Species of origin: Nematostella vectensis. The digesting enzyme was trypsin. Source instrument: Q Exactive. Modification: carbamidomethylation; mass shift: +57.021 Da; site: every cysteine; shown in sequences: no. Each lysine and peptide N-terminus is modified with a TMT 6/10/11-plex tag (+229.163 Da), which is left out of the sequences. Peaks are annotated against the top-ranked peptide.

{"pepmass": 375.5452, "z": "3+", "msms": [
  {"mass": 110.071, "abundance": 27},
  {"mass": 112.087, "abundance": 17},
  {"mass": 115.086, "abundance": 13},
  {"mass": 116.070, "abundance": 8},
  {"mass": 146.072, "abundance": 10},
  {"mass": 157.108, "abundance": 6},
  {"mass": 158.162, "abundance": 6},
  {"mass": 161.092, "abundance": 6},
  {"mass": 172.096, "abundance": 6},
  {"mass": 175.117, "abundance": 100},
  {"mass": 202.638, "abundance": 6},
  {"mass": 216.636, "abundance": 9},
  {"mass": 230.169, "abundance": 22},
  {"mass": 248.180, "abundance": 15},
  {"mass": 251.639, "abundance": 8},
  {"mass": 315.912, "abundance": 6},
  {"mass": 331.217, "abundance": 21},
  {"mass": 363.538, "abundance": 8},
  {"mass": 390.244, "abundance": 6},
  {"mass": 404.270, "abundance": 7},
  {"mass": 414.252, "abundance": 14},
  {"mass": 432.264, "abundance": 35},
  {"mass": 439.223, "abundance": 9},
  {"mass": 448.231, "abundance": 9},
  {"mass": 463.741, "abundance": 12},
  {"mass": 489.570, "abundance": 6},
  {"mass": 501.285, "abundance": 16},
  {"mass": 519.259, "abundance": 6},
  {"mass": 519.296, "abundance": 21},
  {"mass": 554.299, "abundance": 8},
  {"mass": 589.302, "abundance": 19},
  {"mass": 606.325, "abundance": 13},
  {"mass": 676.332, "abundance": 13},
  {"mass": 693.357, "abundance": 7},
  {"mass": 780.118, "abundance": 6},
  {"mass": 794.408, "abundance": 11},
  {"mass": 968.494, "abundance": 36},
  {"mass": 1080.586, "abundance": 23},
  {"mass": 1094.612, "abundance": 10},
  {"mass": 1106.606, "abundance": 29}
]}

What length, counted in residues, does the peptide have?
Number of residues: 8.

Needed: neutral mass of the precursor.
That works out to 1123.614 Da: (m/z − 1.00728) × 3.

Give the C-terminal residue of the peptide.
Arginine (R).

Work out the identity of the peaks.
imm. R-NH3 at 112.087; y1-H2O at 157.108; y1 at 175.117; y3^2 at 216.636; cleaved tag at 230.169; y4-NH3^2 at 251.639; b1 at 331.217; a2 at 404.270; b2-H2O at 414.252; b2 at 432.264; b3-H2O at 501.285; b3 at 519.296; y5-NH3 at 589.302; b4 at 606.325; y6-NH3 at 676.332; b5 at 693.357; b6 at 794.408

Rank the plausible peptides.
TTSSSTRR (0.99)

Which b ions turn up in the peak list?
b1, b2, b3, b4, b5 and b6.

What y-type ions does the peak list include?
y1 and y3.

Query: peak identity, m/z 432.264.
That's b2 at m/z 432.264, in other words the first 2 residues (TT), charge 1+.